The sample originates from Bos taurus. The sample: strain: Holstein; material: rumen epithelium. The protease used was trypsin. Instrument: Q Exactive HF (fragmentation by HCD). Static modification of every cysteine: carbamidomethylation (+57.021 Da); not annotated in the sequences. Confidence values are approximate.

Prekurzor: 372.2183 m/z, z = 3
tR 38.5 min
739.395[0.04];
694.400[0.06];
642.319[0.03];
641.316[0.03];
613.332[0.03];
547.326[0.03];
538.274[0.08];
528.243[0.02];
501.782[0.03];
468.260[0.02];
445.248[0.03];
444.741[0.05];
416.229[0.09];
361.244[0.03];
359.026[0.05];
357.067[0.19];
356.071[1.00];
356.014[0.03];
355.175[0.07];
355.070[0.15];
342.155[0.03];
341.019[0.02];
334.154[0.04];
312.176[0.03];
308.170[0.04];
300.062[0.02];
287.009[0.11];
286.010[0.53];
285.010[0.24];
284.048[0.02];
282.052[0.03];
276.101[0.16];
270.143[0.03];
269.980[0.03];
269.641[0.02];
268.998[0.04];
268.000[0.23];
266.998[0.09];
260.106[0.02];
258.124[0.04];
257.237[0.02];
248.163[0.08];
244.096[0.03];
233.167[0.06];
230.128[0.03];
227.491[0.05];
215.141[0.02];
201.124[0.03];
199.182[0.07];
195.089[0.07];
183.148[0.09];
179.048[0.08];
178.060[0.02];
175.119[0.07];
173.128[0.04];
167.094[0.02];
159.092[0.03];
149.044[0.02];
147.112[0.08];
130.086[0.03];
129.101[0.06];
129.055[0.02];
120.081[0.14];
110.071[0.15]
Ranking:
#1 ILGHFWITK | 0.98
Mods: none
Monoisotopic mass: 1113.6335 Da
Precursor error: -0.4 ppm
Bond coverage: 7 of 8
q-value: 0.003
Measured neutral mass: 1113.633 Da
Peak labels: {"imm(H)": 110.071, "imm(F)": 120.081, "y1-H2O": 129.101, "y1-NH3": 130.086, "y1": 147.112, "imm(W)": 159.092, "a2": 199.182, "y2": 248.163, "y3": 361.244, "y6(2+)": 416.229, "y7(2+)": 444.741, "y4": 547.326, "y5": 694.400}